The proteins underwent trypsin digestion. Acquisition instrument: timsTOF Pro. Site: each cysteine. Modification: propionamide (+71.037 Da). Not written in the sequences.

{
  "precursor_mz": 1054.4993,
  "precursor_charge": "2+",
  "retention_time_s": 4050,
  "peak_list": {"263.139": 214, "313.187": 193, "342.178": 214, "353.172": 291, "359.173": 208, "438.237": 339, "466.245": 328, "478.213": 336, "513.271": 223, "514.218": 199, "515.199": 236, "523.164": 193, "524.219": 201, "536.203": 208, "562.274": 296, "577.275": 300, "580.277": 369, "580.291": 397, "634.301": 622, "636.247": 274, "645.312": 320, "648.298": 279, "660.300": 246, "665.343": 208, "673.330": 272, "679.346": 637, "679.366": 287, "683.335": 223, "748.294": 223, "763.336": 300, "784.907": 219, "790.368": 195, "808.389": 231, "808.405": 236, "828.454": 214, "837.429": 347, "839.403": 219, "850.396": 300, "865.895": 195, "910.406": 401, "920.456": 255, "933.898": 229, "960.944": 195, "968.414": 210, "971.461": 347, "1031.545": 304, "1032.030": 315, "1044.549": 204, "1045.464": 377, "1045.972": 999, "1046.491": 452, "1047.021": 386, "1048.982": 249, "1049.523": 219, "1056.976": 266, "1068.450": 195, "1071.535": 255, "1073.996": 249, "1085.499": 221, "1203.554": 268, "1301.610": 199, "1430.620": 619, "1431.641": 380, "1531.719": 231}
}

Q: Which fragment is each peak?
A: 1045.972: precursor-NH3²⁺, 679.346: b6, 634.301: y5, 910.406: y7, 580.277: b5, 971.461: b8, 478.213: y3, 466.245: b4, 577.275: y4, 763.336: y6, 562.274: b5-H2O, 673.330: b11²⁺, 808.389: b7, 1531.719: b13, 1085.499: b9, 342.178: internal-NLN

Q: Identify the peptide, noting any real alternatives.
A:
- THNLNVEYNIFEGVECR (prob. 98%)

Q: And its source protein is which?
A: Dihydropyrimidinase-related protein 4 (DPYSL4, O14531), residues 424 to 440.

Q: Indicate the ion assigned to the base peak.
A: The peak at m/z 1045.972 is the ion precursor-NH3²⁺, which here means the whole peptide after loss of ammonia.

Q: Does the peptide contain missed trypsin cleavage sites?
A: No.

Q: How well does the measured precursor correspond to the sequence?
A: The error is +2.3 ppm relative to the theoretical m/z of 1054.4969.